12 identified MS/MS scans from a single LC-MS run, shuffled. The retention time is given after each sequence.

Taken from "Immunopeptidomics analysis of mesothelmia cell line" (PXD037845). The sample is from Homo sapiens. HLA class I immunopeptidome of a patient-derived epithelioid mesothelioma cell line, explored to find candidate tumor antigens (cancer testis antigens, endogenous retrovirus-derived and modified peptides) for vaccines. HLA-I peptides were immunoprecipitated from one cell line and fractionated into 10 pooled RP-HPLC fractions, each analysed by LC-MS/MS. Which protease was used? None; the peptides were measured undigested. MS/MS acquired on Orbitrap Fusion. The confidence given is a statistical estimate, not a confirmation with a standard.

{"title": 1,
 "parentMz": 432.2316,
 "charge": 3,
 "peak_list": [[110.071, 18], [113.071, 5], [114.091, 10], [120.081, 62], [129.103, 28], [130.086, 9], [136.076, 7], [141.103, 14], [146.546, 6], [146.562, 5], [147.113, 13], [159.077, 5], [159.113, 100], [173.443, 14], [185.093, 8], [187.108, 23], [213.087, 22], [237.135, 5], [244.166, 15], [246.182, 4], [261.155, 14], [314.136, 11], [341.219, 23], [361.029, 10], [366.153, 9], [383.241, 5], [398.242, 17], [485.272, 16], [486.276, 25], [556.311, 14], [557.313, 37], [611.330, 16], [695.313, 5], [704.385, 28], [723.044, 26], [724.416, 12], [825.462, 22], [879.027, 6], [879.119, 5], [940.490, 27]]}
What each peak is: 147.113: y1 +K; 246.182: y2 +V; 383.241: y3 +H; 611.330: y5 +NN; 724.416: y6 +I; 825.462: y7 +T; 940.490: y8 +D; 187.108: b2 +SV; 129.103: y1-H2O; 130.086: y1-NH3; 159.113: a2; 314.136: int(PDT); 366.153: int(NNH); 110.071: H immonium
Sequence: SVAPDTINNHVK
Est. probability: 99%
Recorded at 24.7 min

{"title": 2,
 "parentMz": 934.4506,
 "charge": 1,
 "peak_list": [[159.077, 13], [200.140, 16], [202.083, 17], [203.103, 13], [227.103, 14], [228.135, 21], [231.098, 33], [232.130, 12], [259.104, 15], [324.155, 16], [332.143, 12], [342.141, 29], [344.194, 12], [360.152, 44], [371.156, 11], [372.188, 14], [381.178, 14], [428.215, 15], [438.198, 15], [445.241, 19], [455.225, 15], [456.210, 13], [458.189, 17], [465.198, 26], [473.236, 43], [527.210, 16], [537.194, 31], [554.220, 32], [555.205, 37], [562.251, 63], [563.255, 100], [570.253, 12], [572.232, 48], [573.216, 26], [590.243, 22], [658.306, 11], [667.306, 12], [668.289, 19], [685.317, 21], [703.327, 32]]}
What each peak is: 232.130: y2 +NV; 231.098: b2 +TE; 332.143: b3 +T; 590.243: b6 +GSN; 703.327: b7 +I; 371.156: b4-H2O; 458.189: b5-H2O; 572.232: b6-H2O; 573.216: b6-NH3; 685.317: b7-H2O; 203.103: a2; 562.251: a6; 259.104: int(GSN); 360.152: int(TGSN); 372.188: int(GSNI)
Sequence: TETGSNINV
Est. probability: 99%
Recorded at 36.5 min

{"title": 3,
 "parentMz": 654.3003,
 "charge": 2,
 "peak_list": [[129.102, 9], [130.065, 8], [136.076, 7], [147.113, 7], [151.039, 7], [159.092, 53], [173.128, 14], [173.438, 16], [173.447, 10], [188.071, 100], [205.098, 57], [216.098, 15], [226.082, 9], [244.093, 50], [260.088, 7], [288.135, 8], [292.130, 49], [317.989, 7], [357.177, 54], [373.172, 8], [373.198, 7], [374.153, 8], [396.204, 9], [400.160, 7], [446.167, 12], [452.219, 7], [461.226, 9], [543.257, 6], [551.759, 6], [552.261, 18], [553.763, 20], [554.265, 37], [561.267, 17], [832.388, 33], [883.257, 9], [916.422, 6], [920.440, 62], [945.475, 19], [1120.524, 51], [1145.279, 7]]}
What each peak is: 205.098: y1 +W; 292.130: y2 +S; 244.093: b2 +NE; 357.177: b3 +L; 543.257: b4 +W; 446.167: y4-H2O; 226.082: b2-H2O; 216.098: a2; 260.088: int(GDS); 373.172: int(SLGD); 159.092: W immonium
Sequence: NELWTSLGDSW
Est. probability: 99%
Recorded at 100.4 min

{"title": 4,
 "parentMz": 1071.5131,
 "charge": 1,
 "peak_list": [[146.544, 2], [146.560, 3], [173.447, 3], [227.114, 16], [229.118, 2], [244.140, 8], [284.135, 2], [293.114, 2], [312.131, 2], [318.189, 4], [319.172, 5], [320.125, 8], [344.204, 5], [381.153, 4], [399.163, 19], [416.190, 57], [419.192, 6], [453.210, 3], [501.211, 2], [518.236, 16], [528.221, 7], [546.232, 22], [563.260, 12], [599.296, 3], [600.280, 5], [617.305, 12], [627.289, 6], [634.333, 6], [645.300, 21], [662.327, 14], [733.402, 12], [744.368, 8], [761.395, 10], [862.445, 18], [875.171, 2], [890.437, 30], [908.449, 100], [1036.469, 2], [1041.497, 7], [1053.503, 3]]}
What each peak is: 244.140: b2 +SR; 416.190: b4 +GD; 563.260: b5 +F; 662.327: b6 +V; 761.395: b7 +V; 890.437: b8 +E; 293.114: y2-H2O; 399.163: b4-NH3; 546.232: b5-NH3; 645.300: b6-NH3; 744.368: b7-NH3; 634.333: a6; 733.402: a7; 862.445: a8; 1053.503: precursor-H2O; 229.118: int(VE); 320.125: int(GDF); 419.192: int(GDFV)
Sequence: SRGDFVVEY
Est. probability: 99%
Recorded at 59.9 min

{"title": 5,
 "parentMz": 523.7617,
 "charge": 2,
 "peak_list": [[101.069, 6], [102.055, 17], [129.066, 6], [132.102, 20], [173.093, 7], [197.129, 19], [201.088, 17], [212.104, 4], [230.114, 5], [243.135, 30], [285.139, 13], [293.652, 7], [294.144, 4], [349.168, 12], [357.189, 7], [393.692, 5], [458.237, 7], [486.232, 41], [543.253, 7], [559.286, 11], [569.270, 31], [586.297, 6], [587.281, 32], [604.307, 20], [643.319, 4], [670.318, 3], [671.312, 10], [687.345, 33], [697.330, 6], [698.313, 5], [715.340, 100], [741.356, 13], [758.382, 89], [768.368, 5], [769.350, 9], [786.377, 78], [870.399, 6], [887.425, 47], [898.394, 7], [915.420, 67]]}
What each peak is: 132.102: y1 +I; 357.189: b3 +REA; 486.232: b4 +E; 587.281: b5 +T; 294.144: b5++; 715.340: b6 +Q; 786.377: b7 +A; 393.692: b7++; 915.420: b8 +E; 243.135: y2-H2O; 569.270: b5-H2O; 285.139: b5-H2O++; 697.330: b6-H2O; 698.313: b6-NH3; 349.168: b6-H2O++; 768.368: b7-H2O; 769.350: b7-NH3; 898.394: b8-NH3; 458.237: a4; 559.286: a5; 687.345: a6; 758.382: a7; 887.425: a8; 173.093: int(EA-CO); 201.088: int(EA); 212.104: int(TQ-H2O); 230.114: int(TQ); 102.055: E immonium
Sequence: REAETQAEI
Est. probability: 99%
Recorded at 25.2 min

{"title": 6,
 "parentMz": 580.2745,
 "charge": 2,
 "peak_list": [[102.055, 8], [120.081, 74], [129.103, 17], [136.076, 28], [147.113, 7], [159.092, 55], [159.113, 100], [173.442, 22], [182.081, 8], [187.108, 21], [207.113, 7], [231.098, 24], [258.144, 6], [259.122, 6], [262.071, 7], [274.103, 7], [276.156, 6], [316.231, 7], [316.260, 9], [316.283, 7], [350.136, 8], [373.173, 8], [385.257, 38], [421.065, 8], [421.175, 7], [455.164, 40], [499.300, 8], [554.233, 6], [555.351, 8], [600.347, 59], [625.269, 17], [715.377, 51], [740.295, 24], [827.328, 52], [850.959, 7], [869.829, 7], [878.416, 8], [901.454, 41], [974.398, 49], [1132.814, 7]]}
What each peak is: 385.257: y3 +PRL; 499.300: y4 +N; 600.347: y5 +T; 715.377: y6 +D; 901.454: y7 +W; 102.055: a1; 231.098: a2; 159.092: W immonium
Sequence: EEWDTNPRL
Est. probability: 99%
Recorded at 50.0 min

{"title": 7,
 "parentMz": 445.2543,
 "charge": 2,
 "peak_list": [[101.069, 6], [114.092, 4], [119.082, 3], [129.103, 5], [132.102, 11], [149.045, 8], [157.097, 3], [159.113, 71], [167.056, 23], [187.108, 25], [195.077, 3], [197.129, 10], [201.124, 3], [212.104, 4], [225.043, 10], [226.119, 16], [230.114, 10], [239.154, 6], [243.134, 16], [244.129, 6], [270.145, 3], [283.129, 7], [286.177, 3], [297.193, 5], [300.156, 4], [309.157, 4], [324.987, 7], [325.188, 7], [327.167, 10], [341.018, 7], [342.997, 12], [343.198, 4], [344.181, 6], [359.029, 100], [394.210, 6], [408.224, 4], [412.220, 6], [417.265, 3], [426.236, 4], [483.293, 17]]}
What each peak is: 132.102: y1 +L; 187.108: b2 +SV; 286.177: b3 +V; 343.198: b4 +G; 114.092: y1-H2O; 243.134: y2-NH3; 344.181: y3-NH3; 325.188: b4-H2O; 412.220: b5-H2O; 159.113: a2; 226.119: int(VGS-H2O); 244.129: int(VGS)
Sequence: SVVGSVTQL
Est. probability: 98%
Recorded at 60.1 min

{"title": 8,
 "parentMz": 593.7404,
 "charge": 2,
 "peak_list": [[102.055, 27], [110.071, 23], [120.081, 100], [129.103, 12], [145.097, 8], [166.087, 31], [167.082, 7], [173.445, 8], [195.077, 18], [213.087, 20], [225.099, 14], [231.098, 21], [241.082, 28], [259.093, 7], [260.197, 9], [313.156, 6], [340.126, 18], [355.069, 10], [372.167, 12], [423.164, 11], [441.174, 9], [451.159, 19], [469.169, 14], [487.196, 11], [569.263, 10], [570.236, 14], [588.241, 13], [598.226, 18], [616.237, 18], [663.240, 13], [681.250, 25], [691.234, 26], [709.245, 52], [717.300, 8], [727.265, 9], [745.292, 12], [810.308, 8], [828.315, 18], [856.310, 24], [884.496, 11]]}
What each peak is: 166.087: y1 +F; 313.156: y2 +F; 259.093: b2 +EE; 727.265: b6; 241.082: b2-H2O; 709.245: b6-H2O; 856.310: b7-H2O; 102.055: a1; 231.098: a2; 225.099: int(SH); 340.126: int(DSH); 372.167: int(SHF); 469.169: int(EDSH); 487.196: int(DSHF); 110.071: H immonium; 120.081: F immonium
Sequence: EEEDSHFFF
Est. probability: 99%
Recorded at 73.4 min

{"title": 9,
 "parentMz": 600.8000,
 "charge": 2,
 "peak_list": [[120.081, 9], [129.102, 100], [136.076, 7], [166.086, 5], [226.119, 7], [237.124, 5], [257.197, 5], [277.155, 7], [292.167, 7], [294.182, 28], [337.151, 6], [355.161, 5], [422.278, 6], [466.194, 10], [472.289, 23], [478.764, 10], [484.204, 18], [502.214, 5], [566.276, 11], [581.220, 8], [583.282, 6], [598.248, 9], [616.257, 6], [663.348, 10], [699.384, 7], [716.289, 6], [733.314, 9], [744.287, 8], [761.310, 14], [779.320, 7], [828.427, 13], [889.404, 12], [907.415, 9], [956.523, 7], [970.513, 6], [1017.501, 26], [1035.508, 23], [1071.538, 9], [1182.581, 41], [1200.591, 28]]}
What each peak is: 166.086: y1 +F; 294.182: y2 +K; 422.278: y3 +K; 699.384: y5 +NY; 828.427: y6 +E; 956.523: y7 +K; 478.764: y7++; 1071.538: y8 +D; 502.214: b4; 616.257: b5 +N; 779.320: b6 +Y; 907.415: b7 +K; 1035.508: b8 +K; 277.155: y2-NH3; 355.161: b3-H2O; 484.204: b4-H2O; 598.248: b5-H2O; 761.310: b6-H2O; 889.404: b7-H2O; 1017.501: b8-H2O; 1200.591: precursor; 257.197: int(KK); 292.167: int(YK); 120.081: F immonium; 136.076: Y immonium
Sequence: EDKENYKKF
Est. probability: 99%
Recorded at 23.1 min

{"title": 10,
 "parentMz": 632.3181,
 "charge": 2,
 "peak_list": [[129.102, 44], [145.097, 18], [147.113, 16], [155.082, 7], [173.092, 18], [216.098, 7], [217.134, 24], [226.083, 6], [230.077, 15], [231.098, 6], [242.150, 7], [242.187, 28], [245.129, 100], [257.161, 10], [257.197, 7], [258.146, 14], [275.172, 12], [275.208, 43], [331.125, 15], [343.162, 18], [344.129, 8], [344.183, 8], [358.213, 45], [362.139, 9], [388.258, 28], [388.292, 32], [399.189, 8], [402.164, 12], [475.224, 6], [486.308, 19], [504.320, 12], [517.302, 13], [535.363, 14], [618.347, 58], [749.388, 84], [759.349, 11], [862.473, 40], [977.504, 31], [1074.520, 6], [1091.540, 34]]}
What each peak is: 147.113: y1 +K; 275.172: y2 +Q; 388.258: y3 +L; 517.302: y4 +E; 618.347: y5 +T; 749.388: y6 +M; 862.473: y7 +L; 977.504: y8 +D; 1091.540: y9 +N; 173.092: b2 +AT; 402.164: b4 +ND; 129.102: y1-H2O; 257.161: y2-H2O; 258.146: y2-NH3; 1074.520: y9-NH3; 155.082: b2-H2O; 145.097: a2; 216.098: int(TN); 230.077: int(ND); 231.098: int(TE); 242.150: int(LQ); 331.125: int(TND); 343.162: int(NDL); 344.129: int(MTE-H2O); 344.183: int(TEL); 362.139: int(MTE); 475.224: int(LMTE)
Sequence: ATNDLMTELQK
Est. probability: 99%
Recorded at 50.8 min

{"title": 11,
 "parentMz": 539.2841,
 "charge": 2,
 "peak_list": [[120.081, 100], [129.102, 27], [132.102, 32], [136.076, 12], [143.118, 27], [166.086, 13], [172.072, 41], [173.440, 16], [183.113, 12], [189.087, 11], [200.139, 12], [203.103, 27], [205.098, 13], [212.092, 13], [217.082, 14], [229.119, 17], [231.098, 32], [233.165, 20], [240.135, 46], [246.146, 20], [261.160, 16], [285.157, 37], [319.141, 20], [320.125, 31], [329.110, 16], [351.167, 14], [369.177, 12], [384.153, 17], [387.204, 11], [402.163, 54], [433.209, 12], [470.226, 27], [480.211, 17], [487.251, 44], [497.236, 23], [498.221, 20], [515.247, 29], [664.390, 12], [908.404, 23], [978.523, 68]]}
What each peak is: 132.102: y1 +I; 246.146: y2 +N; 231.098: b2 +TE; 402.163: b4 +NG; 515.247: b5 +I; 229.119: y2-NH3; 285.157: y3-H2O; 433.209: y4-NH3; 384.153: b4-H2O; 497.236: b5-H2O; 498.221: b5-NH3; 203.103: a2; 487.251: a5; 319.141: int(FGN); 120.081: F immonium
Sequence: TENGIIFGNI
Est. probability: 99%
Recorded at 85.0 min

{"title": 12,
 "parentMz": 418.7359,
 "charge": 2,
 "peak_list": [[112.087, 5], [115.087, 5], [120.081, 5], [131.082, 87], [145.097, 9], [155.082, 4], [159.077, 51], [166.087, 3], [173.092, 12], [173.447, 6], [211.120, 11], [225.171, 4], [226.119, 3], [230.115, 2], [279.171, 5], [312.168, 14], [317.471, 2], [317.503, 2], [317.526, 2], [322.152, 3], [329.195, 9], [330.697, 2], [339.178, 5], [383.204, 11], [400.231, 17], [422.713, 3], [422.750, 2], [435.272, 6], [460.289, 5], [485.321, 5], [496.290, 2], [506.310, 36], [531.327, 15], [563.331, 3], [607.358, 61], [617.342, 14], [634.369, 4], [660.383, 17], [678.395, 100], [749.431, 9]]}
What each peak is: 166.087: y1 +F; 279.171: y2 +L; 435.272: y3 +R; 506.310: y4 +A; 607.358: y5 +T; 678.395: y6 +A; 749.431: y7 +A; 159.077: b2 +SA; 230.115: b3 +A; 660.383: y6-H2O; 330.697: y6-H2O++; 131.082: a2; 145.097: int(AT-CO); 155.082: int(AT-H2O); 173.092: int(AT); 329.195: int(TAR); 400.231: int(ATAR); 112.087: R-NH3 immonium; 120.081: F immonium
Sequence: SAATARLF
Est. probability: 99%
Recorded at 40.9 min